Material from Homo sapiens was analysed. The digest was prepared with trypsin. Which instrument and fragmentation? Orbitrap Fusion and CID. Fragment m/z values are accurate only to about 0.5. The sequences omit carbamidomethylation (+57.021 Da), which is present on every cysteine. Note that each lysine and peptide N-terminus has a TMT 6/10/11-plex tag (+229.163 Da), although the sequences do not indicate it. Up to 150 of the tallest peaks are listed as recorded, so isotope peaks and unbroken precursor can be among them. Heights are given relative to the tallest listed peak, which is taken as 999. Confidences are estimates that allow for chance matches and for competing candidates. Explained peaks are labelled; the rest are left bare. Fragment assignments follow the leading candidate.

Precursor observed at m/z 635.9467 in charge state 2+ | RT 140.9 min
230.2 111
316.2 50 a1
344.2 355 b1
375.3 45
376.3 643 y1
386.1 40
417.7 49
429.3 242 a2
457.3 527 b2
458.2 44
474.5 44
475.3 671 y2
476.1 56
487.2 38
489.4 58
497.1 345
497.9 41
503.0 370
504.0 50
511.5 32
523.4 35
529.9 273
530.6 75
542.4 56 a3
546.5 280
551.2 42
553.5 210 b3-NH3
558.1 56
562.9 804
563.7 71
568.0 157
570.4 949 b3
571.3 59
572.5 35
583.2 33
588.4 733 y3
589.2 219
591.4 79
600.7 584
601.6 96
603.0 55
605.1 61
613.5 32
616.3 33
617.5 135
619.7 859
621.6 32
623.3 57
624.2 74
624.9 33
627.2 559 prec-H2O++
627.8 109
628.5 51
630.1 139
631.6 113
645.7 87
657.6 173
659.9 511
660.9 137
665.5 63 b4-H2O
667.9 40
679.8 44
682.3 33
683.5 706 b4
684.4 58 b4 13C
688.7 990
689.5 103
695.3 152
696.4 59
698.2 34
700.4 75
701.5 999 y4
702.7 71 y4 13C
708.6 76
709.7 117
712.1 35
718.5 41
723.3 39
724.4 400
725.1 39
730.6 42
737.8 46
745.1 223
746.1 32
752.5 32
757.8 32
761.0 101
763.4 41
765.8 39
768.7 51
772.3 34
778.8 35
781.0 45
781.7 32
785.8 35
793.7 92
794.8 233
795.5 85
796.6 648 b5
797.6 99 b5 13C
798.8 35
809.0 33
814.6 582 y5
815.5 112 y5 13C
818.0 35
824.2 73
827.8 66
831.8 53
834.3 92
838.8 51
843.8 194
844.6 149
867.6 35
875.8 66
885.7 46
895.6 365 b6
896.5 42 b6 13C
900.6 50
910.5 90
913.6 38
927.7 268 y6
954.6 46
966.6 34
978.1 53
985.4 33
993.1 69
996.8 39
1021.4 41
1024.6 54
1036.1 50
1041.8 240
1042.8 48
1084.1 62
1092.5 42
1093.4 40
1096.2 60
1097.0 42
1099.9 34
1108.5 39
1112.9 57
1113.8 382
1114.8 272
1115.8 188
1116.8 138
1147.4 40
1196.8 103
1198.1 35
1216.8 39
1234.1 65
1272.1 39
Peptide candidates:
#1 NLILLVK - 99%
Formula: C55[13C]8H113N11[15N]2O13
Calculated mass: 1269.8790 Da
Precursor error: -0.1 ppm
Matched intensity: 39%
Bonds covered: 6 of 6
Precursor neutral mass: 1269.879 Da
Order taken from the database: none